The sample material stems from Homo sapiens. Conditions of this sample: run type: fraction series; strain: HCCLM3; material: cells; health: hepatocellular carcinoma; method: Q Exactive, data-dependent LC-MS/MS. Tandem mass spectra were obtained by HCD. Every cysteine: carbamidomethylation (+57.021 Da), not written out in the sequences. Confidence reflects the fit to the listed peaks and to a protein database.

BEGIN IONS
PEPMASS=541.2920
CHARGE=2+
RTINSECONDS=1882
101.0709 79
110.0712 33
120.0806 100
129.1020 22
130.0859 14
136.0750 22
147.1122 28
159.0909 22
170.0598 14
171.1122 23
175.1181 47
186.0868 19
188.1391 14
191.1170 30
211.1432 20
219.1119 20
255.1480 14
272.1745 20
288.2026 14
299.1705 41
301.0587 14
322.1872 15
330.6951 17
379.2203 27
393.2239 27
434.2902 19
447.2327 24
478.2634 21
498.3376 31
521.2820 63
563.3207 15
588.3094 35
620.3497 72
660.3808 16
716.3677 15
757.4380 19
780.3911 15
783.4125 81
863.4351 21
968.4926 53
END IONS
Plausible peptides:
1. LGQYVQAFR	firm, 99%
PTMs: none
Chemical formula: C50H76N14O13
Calculated monoisotopic mass: 1080.5716 Da
Mass error: -2.0 ppm
Explained intensity: 58%
Bonds covered: 8 of 8
Protein: General transcription factor 3C polypeptide 3 (GTF3C3, Q9Y5Q9)
Protein's organism: Homo sapiens
Order not shown by the fragments: none
What each peak is: {"imm(F)": 120.0806, "y(6)": 783.4125, "imm(Q)": 101.0709, "y(5)": 620.3497, "y(4)": 521.2820, "y(8)": 968.4926, "y(1)": 175.1181, "b(3)": 299.1705, "internal-AF-CO": 191.1170, "y(3)": 393.2239, "b(2)": 171.1122, "imm(Y)": 136.0750, "internal-AF": 219.1119, "internal-GQ": 186.0868, "y(2)": 322.1872}